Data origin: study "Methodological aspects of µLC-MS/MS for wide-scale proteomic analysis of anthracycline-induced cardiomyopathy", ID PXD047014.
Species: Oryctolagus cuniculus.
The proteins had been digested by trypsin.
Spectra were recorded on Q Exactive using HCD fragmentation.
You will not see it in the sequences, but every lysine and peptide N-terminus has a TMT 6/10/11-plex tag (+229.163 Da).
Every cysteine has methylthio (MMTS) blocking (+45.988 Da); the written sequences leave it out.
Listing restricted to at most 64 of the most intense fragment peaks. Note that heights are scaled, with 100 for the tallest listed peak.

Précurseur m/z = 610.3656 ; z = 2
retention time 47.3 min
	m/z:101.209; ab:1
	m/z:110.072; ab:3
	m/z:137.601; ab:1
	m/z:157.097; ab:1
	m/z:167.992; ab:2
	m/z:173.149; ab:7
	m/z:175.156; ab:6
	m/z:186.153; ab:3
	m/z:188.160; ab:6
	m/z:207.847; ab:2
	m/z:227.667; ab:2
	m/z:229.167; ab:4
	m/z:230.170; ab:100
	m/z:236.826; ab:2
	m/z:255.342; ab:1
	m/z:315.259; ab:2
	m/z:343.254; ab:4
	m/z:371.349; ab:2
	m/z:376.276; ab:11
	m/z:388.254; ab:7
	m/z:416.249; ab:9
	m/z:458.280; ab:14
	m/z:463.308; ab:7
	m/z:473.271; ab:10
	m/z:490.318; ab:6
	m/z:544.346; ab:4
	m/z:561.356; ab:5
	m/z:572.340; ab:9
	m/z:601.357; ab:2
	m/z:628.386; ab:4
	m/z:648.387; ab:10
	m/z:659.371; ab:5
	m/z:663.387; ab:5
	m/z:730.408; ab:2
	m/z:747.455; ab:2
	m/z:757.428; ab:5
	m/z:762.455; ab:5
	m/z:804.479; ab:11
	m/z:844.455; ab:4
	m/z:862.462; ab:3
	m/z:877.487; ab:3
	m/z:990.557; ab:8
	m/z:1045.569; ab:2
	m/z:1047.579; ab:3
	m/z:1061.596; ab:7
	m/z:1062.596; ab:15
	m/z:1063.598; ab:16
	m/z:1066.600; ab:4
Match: WGVSANK
Probability correct: 99%
Modifications: only the fixed ones
Molecular formula: C50[13C]8H92N12[15N]2O14
Bond coverage: 6 of 6
Source protein: Bifunctional glutamate/proline--tRNA ligase (EPRS1, G1T2I4)
Protein positions: 167-173
Organism: Oryctolagus cuniculus
Ions assigned: 230.170 -> cleaved tag; 804.479 -> y6; 376.276 -> y1; 473.271 -> b2; 648.387 -> y4; 416.249 -> b1; 572.340 -> b3; 388.254 -> a1; 490.318 -> y2; 659.371 -> b4; 561.356 -> y3; 844.455 -> b6; 544.346 -> a3; 601.357 -> prec-H2O^2+; 747.455 -> y5; 730.408 -> b5